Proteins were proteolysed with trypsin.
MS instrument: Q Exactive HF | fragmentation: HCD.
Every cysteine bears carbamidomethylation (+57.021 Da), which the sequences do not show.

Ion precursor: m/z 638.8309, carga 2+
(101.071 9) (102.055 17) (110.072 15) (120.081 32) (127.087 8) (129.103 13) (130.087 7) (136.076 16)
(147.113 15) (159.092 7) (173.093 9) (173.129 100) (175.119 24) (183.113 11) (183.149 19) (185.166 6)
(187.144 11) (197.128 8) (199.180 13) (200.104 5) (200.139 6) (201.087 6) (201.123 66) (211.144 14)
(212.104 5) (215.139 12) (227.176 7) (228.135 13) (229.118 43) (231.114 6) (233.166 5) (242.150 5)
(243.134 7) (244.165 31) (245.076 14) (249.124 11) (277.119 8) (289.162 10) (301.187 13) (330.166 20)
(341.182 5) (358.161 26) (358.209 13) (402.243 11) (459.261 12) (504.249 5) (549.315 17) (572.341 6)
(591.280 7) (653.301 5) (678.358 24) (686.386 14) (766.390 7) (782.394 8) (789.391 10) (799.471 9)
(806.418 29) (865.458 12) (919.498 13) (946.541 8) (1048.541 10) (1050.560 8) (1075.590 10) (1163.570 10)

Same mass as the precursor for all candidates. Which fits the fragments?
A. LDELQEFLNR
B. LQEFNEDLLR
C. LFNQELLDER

Answer: A

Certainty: 0.99
Peak identities: 201.123 = a2, 229.118 = b2, 120.081 = F immonium, 806.418 = y6, 358.161 = b3, 175.119 = y1, 678.358 = y5, 330.166 = a3, 102.055 = E immonium, 549.315 = y4, 919.498 = y7, 402.243 = y3, 289.162 = y2, 1048.541 = y8, 789.391 = y6-NH3, 1163.570 = y9, 101.071 = Q immonium